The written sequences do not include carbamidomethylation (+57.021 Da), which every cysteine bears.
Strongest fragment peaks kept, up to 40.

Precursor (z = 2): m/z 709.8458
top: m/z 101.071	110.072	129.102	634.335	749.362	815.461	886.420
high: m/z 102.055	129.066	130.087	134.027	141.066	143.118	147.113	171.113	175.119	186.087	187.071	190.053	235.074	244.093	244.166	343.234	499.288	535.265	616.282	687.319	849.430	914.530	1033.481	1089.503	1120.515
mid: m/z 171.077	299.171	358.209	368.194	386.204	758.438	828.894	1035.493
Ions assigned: 175.119 = y1 +R; 535.265 = y4 +SCI; 634.335 = y5 +V; 749.362 = y6 +D; 886.420 = y7 +H; 1033.481 = y8 +F; 1120.515 = y9 +S; 171.113 = b2 +GL; 299.171 = b3 +Q; 386.204 = b4 +S; 616.282 = y10-NH3^2; 368.194 = b4-H2O; 143.118 = a2; 358.209 = a4; 101.071 = imm Q; 110.072 = imm H
Possible sequences:
1) GLQSFHDVSCIR (almost certain, 99%)
Theoretical neutral mass: 1417.6772 Da; Cleavages seen: 8 of 11; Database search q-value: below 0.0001; Protein's organism: Dicentrarchus labrax; Stretches of unproven order: G1-L2, S9-I11

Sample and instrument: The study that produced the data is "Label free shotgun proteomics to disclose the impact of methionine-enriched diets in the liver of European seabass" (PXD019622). Taxon: Dicentrarchus labrax. Sample details: material: liver; time: 85 days of feeding. Proteins were digested with trypsin. Acquisition was done on Q Exactive.